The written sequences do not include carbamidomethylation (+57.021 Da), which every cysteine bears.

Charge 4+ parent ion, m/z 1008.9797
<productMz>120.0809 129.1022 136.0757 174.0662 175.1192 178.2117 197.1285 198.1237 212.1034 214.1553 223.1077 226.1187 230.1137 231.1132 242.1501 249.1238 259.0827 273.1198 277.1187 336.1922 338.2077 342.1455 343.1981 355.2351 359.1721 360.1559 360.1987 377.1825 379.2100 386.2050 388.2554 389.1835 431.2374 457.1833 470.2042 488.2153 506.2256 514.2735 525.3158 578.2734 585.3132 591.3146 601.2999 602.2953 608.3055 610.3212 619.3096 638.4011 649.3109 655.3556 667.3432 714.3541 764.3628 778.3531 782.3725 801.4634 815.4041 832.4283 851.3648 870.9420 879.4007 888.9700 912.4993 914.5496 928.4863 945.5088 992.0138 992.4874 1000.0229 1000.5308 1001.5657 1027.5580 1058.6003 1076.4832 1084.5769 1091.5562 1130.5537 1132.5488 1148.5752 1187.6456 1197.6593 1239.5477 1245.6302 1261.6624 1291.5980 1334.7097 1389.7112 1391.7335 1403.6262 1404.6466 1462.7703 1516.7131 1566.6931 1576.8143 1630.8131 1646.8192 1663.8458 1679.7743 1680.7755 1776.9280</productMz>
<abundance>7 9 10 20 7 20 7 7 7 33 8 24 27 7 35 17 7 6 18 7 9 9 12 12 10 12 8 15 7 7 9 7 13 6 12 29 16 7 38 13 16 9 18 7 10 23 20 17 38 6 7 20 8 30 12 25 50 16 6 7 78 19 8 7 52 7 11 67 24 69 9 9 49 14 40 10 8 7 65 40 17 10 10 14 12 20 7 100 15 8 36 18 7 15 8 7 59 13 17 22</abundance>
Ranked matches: unknown
Measured neutral mass: 4031.890 Da

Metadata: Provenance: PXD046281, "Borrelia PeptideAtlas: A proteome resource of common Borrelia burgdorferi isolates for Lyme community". The sample originates from Borreliella burgdorferi. The sample: run type: fraction series; strain: B31-5A4; extract: total proteome, high pH reversed-phase fractionation; fraction: fraction 8.